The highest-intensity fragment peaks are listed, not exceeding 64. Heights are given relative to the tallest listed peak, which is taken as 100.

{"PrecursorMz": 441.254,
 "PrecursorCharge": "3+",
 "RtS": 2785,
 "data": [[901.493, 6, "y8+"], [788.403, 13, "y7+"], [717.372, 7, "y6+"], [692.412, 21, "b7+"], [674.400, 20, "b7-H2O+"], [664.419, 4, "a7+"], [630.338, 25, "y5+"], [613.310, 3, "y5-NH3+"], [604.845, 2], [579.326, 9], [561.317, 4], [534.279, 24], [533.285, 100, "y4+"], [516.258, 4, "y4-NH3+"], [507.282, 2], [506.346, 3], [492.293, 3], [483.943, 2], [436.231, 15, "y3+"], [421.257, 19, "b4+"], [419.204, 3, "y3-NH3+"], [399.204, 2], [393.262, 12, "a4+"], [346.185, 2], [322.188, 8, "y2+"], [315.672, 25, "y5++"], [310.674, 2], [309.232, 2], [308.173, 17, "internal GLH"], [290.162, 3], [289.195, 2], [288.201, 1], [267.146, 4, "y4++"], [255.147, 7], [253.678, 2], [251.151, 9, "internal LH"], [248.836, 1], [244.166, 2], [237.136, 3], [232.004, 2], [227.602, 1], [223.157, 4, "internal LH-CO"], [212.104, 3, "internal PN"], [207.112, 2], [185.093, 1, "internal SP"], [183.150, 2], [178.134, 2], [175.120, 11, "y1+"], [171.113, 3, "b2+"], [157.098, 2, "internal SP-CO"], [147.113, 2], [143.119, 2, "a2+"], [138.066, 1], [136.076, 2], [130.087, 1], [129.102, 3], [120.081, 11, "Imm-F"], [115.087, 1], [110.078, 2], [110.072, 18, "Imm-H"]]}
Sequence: LGLHIASPPNFR
ID confidence: 0.95
Mods: none | Elemental formula: C61H96N18O15 | Matched intensity: 79% | Protein match: C-Jun-amino-terminal kinase-interacting protein 1 (MAPK8IP1, Q9UQF2) | Protein positions: 23-34 | Taxon: Homo sapiens | Precursor neutral mass: 1320.740 Da | Residues whose order the peaks leave open: L1-G2, L3-H4

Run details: The sample was obtained from Homo sapiens. Peptides were fragmented with HCD.